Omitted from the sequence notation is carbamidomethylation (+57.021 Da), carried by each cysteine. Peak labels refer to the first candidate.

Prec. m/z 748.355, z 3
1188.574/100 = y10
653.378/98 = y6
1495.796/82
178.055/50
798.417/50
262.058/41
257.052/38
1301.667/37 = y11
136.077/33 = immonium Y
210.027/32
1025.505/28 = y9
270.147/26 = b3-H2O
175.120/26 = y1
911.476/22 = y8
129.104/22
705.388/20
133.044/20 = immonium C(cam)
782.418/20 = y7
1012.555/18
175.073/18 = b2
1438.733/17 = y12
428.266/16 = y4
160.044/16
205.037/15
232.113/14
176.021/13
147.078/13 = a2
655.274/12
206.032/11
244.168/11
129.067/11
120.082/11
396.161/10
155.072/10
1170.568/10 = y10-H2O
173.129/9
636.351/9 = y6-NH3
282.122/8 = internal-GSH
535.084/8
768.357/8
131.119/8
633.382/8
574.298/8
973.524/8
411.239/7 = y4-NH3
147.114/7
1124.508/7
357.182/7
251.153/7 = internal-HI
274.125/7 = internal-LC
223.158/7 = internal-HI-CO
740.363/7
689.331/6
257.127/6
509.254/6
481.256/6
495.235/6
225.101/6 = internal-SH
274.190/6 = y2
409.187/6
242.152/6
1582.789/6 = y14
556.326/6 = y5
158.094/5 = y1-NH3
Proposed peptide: SSLCVNGSHIYNEEPQGPVR
Confidence: confident
Molecular formula: C94H147N29O33S
Matched intensity: 48%
Backbone bonds with an ion: 13 of 19
Neutral mass: 2242.043 Da

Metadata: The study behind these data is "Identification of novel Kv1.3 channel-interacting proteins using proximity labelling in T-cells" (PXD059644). The sample comes from Homo sapiens. Conditions of this sample: strain: Jurkat clone E6-1; material: cells; medium: RPMI-1640 with 10% FBS. Protease for the digest: trypsin. The spectra were recorded on Q Exactive. Fragment m/z values are singly charged equivalents where a charge could be assigned, and as recorded otherwise.